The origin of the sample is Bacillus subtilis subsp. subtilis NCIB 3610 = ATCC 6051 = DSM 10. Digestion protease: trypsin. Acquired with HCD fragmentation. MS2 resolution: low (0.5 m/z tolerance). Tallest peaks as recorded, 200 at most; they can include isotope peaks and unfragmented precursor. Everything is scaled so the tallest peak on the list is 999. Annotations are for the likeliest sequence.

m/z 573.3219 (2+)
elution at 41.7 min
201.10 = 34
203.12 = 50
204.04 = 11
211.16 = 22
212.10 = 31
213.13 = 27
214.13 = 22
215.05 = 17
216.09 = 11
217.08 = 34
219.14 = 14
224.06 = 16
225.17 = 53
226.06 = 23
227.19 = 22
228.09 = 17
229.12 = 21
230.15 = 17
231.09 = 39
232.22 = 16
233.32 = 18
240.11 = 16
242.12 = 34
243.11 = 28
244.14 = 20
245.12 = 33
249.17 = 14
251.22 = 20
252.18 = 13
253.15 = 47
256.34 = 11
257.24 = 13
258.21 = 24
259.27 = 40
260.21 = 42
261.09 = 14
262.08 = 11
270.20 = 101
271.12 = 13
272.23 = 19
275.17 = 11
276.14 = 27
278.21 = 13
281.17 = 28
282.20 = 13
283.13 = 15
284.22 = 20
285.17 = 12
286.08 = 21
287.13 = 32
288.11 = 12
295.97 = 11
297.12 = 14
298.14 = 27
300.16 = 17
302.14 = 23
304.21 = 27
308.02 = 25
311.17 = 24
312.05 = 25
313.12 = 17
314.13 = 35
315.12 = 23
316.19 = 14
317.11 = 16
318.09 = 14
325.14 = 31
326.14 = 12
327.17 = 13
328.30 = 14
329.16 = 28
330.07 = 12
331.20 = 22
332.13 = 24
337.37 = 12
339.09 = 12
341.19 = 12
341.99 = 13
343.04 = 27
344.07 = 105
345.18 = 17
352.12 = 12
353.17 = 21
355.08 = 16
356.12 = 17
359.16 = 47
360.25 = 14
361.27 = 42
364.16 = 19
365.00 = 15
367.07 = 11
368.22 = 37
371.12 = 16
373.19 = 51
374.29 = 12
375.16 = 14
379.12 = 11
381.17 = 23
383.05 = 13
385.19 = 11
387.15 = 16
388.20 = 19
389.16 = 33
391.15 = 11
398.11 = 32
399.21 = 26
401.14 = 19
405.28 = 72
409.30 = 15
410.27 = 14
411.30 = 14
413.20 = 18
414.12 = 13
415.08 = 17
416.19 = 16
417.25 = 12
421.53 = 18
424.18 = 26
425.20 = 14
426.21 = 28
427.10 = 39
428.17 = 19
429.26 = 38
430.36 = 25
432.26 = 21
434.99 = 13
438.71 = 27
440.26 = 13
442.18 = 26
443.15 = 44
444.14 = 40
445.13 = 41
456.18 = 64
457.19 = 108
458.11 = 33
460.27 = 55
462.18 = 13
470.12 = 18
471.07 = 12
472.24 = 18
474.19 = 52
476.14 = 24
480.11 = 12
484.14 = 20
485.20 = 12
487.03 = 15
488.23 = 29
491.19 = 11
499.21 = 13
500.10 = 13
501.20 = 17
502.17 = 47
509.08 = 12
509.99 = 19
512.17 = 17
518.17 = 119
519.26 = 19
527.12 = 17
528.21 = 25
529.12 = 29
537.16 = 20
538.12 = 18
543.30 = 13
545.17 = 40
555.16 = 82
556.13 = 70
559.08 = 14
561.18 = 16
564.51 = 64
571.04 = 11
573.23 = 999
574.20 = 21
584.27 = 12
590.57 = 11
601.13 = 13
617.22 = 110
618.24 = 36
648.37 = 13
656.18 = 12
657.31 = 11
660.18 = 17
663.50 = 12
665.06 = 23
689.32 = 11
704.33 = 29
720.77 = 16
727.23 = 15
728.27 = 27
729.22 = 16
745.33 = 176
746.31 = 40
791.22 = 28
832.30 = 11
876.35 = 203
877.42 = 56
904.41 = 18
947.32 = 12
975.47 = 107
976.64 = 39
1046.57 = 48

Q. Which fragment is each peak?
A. 304.21 -> y2 +ER; 405.28 -> y3 +T; 518.17 -> y4 +L; 617.22 -> y5 +V; 745.33 -> y6 +Q; 876.35 -> y7 +M; 975.47 -> y8 +V; 1046.57 -> y9 +A; 270.20 -> b3 +VAV; 401.14 -> b4 +M; 529.12 -> b5 +Q; 383.05 -> b4-H2O; 242.12 -> a3; 564.51 -> precursor-H2O²⁺; 519.26 -> y4 iso1; 618.24 -> y5 iso1; 746.31 -> y6 iso1; 877.42 -> y7 iso1; 976.64 -> y8 iso1

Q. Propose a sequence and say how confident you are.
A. VAVMQVLTER, very strong

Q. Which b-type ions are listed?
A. b3, b4 and b5.